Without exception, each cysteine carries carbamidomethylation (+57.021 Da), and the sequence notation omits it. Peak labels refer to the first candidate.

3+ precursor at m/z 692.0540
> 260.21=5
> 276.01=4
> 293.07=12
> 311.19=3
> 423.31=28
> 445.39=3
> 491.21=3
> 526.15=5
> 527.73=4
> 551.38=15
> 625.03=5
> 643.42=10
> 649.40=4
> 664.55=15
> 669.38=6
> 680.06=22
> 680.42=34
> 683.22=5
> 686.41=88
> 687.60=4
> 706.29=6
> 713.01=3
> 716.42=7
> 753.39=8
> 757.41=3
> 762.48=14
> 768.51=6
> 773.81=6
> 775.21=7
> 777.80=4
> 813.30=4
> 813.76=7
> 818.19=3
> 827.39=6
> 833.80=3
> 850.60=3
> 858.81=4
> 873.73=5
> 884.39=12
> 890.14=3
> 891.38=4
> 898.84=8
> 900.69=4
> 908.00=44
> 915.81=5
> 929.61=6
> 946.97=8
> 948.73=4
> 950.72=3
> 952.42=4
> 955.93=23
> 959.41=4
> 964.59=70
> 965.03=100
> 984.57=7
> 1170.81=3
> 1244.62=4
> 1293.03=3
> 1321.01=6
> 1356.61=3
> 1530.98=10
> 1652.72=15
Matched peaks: 260.21 = y2+ +LK, 423.31 = y3+ +Y, 551.38 = y4+ +Q, 664.55 = y5+ +I, 680.42 = y12++, 716.42 = y13++ +A, 1530.98 = y14+ +V, 873.73 = y16++ +TN, 643.42 = b6+, 884.39 = b9+ +AVA, 649.40 = b13++, 762.48 = b15++ +II, 908.00 = b17++ +QY, 964.59 = b18++ +L, 311.19 = b3-H2O+, 955.93 = b18-H2O++, 686.41 = precursor-H2O+++
Proposed sequence: EAQTNVAVAVADQIIQYLK
Confidence: 99%
Competing matches: n/a
Modifications: none | Elemental formula: C92H152N24O30 | Backbone bonds with an ion: 11 of 18 | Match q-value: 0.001 | Protein match: D-3-phosphoglycerate dehydrogenase (serA2, A0A975GS90) | Taxon: Desulfonema magnum | Measured neutral mass: 2073.140 Da | Residues whose order the peaks leave open: E1-Q3, T4-N5, V8-A9, V10-Q13

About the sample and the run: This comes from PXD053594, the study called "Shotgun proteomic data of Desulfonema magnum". The sample is from Desulfonema magnum str. Montpellier. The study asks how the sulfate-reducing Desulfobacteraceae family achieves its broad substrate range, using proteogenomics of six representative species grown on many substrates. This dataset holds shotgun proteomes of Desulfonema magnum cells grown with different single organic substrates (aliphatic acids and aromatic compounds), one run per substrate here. The sample: material: cells; medium: succinate; extract: whole-cell lysate, in-solution tryptic digest (shotgun). Peptides were generated by digestion with trypsin. Instrument for these spectra: Bruker Daltonics amaZon series. Fragment m/z values are accurate only to about 0.5.